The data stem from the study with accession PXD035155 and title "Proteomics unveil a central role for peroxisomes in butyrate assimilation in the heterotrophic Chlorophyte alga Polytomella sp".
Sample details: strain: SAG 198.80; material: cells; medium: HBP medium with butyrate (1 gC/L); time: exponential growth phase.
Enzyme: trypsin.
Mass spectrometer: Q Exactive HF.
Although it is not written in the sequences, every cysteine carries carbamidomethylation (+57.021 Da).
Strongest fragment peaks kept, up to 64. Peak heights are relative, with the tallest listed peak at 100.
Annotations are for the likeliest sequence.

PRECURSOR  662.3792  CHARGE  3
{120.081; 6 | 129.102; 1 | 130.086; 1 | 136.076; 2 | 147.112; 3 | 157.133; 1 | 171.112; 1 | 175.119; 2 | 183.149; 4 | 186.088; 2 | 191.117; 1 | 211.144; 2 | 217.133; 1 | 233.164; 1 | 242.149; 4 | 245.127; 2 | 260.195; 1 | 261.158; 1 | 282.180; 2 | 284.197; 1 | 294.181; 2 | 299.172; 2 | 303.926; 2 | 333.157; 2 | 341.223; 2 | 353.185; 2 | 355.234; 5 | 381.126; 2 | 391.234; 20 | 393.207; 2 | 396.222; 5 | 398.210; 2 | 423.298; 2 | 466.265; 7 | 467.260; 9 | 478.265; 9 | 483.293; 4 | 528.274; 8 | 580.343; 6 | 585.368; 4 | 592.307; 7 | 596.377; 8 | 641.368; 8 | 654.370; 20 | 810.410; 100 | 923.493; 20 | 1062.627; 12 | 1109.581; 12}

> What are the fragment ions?
imm. F = 120.08, y1-H2O+ = 129.10, y1-NH3+ = 130.09, y1+ = 147.11, b2+ = 171.11, internal PI-CO = 183.15, internal AN = 186.09, internal PI = 211.14, internal PF-CO = 217.13, internal LF-CO = 233.16, internal LQ = 242.15, internal PF = 245.13, internal LF = 261.16, internal PIA = 282.18, b3+ = 284.20, y2+ = 294.18, internal IAN = 299.17, internal FAN = 333.16, b4+ = 355.23, y3+ = 391.23, internal PIAN = 396.22, internal PIANA = 467.26, y4+ = 478.27, internal PIANAL = 580.34, y5+ = 592.31, b6+ = 596.38, y7+ = 810.41, y8+ = 923.49, b11+ = 1062.63

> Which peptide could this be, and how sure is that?
* IGLALQPIANALFANSPFK 0.95
* IGLAQLPIANALFANSPFK 0.05

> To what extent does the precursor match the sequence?
The error is +0.6 ppm, given a calculated m/z of 662.3788.

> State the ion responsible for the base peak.
You are looking at y7+ at m/z 810.410, which corresponds to the last 7 residues (FANSPFK), charge 1+.

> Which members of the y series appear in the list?
y1, y2, y3, y4, y5, y7 and y8.

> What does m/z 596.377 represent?
m/z 596.377 is identified as b6+, representing the first 6 residues (IGLALQ), charge 1+.